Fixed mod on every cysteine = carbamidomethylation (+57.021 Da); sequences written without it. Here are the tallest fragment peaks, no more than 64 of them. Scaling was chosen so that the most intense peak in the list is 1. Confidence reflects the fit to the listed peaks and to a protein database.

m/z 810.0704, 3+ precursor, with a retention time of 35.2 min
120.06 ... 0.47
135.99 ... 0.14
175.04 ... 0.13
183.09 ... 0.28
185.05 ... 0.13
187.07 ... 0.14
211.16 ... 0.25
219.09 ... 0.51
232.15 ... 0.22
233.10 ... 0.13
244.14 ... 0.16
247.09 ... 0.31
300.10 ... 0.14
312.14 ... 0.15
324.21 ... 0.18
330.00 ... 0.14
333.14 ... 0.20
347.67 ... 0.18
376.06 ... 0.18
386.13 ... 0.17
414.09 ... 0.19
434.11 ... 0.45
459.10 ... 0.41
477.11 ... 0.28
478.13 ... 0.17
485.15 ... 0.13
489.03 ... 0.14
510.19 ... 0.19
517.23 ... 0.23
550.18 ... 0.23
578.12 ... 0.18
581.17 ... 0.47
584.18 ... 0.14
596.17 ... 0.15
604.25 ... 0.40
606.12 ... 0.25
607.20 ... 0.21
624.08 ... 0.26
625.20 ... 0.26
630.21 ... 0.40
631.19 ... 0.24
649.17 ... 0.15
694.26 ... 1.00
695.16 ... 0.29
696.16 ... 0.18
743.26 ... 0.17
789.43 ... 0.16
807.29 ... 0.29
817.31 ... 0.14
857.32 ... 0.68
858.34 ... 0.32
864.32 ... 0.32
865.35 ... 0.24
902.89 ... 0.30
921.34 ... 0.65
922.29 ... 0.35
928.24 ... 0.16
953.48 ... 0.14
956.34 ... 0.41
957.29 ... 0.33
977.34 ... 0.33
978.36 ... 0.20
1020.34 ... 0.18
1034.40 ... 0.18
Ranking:
#1 FVETFPILADDCVNILM[Oxidation]TTGR 99%
Modified residues: oxidation on M17
Formula: C107H170N26O34S2
Bonds covered: 13 of 20
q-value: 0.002
Order not fixed by the main ion series: F1-V2, P6-C12
Fragment matches:
120.06 ... 0.47 F immonium
135.99 ... 0.14 ?
175.04 ... 0.13 y1
183.09 ... 0.28 ?
185.05 ... 0.13 ?
187.07 ... 0.14 ?
211.16 ... 0.25 ?
219.09 ... 0.51 a2
232.15 ... 0.22 y2
233.10 ... 0.13 ?
244.14 ... 0.16 ?
247.09 ... 0.31 b2
300.10 ... 0.14 ?
312.14 ... 0.15 ?
324.21 ... 0.18 ?
330.00 ... 0.14 ?
333.14 ... 0.20 y3
347.67 ... 0.18 y6++
376.06 ... 0.18 b3
386.13 ... 0.17 ?
414.09 ... 0.19 ?
434.11 ... 0.45 y4
459.10 ... 0.41 b4-H2O
477.11 ... 0.28 b4
478.13 ... 0.17 ?
485.15 ... 0.13 ?
489.03 ... 0.14 ?
510.19 ... 0.19 ?
517.23 ... 0.23 ?
550.18 ... 0.23 ?
578.12 ... 0.18 ?
581.17 ... 0.47 y5
584.18 ... 0.14 ?
596.17 ... 0.15 a5
604.25 ... 0.40 ?
606.12 ... 0.25 ?
607.20 ... 0.21 ?
624.08 ... 0.26 ?
625.20 ... 0.26 ?
630.21 ... 0.40 ?
631.19 ... 0.24 ?
649.17 ... 0.15 ?
694.26 ... 1.00 y6
695.16 ... 0.29 y6 iso1
696.16 ... 0.18 ?
743.26 ... 0.17 ?
789.43 ... 0.16 ?
807.29 ... 0.29 y7
817.31 ... 0.14 ?
857.32 ... 0.68 ?
858.34 ... 0.32 ?
864.32 ... 0.32 ?
865.35 ... 0.24 ?
902.89 ... 0.30 y16++
921.34 ... 0.65 y8
922.29 ... 0.35 y8 iso1
928.24 ... 0.16 ?
953.48 ... 0.14 ?
956.34 ... 0.41 ?
957.29 ... 0.33 ?
977.34 ... 0.33 ?
978.36 ... 0.20 ?
1020.34 ... 0.18 y9
1034.40 ... 0.18 ?

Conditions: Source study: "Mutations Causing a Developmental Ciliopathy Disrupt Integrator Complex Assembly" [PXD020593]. Species listed for the study: Drosophila melanogaster and Homo sapiens. Sample details: strain: S2. Digestion of the proteins employed trypsin. The mass spectrometer was Orbitrap Fusion. Low-resolution MS/MS; allow 0.5 m/z on fragment masses.